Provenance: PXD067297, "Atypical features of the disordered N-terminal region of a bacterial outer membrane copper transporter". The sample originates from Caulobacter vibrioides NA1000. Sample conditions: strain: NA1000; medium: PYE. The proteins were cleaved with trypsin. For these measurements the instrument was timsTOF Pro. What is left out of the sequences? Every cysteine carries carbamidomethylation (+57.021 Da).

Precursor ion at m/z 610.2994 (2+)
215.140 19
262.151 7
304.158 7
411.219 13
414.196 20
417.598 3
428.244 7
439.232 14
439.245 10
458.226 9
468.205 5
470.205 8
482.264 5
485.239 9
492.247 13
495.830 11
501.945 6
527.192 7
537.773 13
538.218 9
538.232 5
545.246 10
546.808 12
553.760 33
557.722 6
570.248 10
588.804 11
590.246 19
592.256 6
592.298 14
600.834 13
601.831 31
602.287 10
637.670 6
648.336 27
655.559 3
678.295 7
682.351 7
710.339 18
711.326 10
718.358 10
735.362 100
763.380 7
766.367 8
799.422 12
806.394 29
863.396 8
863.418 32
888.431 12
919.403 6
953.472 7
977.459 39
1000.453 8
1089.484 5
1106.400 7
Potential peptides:
1. LENGASGVETSR (confidence 99%)
Explained intensity: 51%
Cleavages seen: 8 of 11
Source protein: Bifunctional uridylyltransferase/uridylyl-removing enzyme (glnD, B8GWX0)
Protein positions: 60-71
Stretches of unproven order: G7-V8, E9-T10, S11-R12
Fragment annotation:
215.140 → a2
262.151 → y2
414.196 → b4
468.205 → b5-NH3
485.239 → b5
492.247 → y4
545.246 → y11-NH3++
553.760 → y11++
648.336 → y6
710.339 → b8-H2O
711.326 → b8-NH3
735.362 → y7
806.394 → y8
863.418 → y9
977.459 → y10
1089.484 → y11-NH3